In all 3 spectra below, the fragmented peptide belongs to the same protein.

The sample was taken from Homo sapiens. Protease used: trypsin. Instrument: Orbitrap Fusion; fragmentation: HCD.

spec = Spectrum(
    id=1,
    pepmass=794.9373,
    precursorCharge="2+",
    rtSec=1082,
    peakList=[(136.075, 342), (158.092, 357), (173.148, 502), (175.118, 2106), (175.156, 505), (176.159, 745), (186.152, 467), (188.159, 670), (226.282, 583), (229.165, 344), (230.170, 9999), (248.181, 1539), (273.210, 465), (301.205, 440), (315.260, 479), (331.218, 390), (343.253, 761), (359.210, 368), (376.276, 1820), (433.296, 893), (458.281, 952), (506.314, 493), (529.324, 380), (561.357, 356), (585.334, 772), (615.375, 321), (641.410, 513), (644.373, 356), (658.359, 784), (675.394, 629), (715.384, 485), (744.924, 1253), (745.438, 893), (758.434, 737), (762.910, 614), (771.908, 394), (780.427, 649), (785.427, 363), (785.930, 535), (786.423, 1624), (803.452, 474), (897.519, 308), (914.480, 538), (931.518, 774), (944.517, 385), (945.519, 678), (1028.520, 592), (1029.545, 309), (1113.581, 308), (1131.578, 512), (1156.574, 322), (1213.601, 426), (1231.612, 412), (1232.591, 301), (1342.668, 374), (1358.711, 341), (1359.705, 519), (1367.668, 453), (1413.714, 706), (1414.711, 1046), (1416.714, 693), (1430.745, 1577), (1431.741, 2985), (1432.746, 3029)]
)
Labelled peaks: 376.276 y1 +K(tmt) | 433.296 y2 +G | 561.357 y3 +Q | 675.394 y4 +N | 803.452 y5 +Q | 931.518 y7 +GA | 1131.578 y9 +AE | 458.281 b1 +(tmt)-K(succ) | 529.324 b2 +A | 658.359 b3 +E | 715.384 b4 +G | 786.423 b5 +A | 914.480 b6 +Q | 1028.520 b7 +N | 1156.574 b8 +Q | 1213.601 b9 +G | 1113.581 y9-H2O | 785.930 prec-H2O^2 | 230.170 whole tag
Interpretation: (tmt)-K(succ)AEGAQNQGK(tmt) - 0.90

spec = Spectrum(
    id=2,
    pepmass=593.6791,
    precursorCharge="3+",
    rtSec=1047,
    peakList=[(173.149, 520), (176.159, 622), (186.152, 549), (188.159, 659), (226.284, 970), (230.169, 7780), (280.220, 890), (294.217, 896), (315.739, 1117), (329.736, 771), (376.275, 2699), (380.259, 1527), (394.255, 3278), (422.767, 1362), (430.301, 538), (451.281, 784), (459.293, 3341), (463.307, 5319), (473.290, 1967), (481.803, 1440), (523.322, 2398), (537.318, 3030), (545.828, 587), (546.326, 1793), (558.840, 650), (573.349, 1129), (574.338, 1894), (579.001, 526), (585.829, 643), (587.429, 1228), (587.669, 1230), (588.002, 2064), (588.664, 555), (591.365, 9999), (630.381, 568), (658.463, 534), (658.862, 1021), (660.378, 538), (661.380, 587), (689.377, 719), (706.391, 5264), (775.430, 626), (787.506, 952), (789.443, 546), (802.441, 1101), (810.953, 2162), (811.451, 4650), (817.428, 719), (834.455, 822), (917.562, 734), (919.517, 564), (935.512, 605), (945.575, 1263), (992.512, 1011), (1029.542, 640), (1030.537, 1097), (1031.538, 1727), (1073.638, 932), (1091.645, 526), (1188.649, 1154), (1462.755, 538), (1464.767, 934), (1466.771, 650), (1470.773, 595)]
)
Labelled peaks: 376.275 y1 +K(tmt) | 463.307 y2 +S | 591.365 y3 +Q | 706.391 y4 +N(deam) | 834.455 y5 +Q | 992.512 y7 +GT | 587.429 b1 +(tmt)-K(tmt) | 294.217 b1^2 | 658.463 b2 +A | 329.736 b2^2 | 787.506 b3 +E | 394.255 b3^2 | 422.767 b4^2 +G | 945.575 b5 +T | 473.290 b5^2 | 1073.638 b6 +Q | 537.318 b6^2 | 1188.649 b7 +N(deam) | 658.862 b8^2 +Q | 573.349 y3-H2O | 574.338 y3-NH3 | 817.428 y5-NH3 | 585.829 b7-H2O^2 | 587.669 prec-H2O^3 | 588.002 prec-NH3^3 | 230.169 whole tag
Interpretation: (tmt)-K(tmt)AEGTQN(deam)QSK(tmt) - 0.99

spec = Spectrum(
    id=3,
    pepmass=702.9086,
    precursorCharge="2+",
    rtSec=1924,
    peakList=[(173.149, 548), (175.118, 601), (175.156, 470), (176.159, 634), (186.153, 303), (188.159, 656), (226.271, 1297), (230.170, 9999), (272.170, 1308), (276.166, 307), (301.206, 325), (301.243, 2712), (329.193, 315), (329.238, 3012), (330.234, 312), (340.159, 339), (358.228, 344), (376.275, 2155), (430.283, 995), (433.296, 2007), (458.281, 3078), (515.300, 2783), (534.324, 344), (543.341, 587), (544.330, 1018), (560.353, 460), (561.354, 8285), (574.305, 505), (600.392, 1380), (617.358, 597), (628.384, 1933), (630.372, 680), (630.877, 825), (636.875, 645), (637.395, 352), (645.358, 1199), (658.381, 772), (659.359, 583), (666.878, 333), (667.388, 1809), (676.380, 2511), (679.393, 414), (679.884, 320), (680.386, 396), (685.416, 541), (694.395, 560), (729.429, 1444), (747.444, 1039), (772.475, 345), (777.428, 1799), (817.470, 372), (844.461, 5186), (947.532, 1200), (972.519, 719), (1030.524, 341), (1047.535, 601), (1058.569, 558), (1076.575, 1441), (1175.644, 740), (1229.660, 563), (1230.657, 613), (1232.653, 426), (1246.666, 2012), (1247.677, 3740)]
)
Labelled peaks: 376.275 y1 +K(tmt) | 433.296 y2 +G | 561.354 y3 +Q | 676.380 y4 +N(deam) | 777.428 y5 +T | 947.532 y7 +GI | 1076.575 y8 +E | 329.238 b1 +(tmt)-V | 458.281 b2 +E | 515.300 b3 +G | 628.384 b4 +I | 729.429 b5 +T | 844.461 b6 +N(deam) | 972.519 b7 +Q | 543.341 y3-H2O | 544.330 y3-NH3 | 659.359 y4-NH3 | 1058.569 y8-H2O | 301.243 a1 | 430.283 a2 | 600.392 a4 | 694.395 prec-NH3^2 | 230.170 whole tag
Interpretation: (tmt)-VEGITN(deam)QGK(tmt) - 0.99

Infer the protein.
Ribosome-binding protein 1 (RRBP1, Q9P2E9).

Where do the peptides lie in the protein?
KAEGTQNQSK (201-210), KAEGAQNQGK (261-270), VEGITNQGK (560-568).

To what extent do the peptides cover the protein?
That is 29 of 1410 residues, so 2%.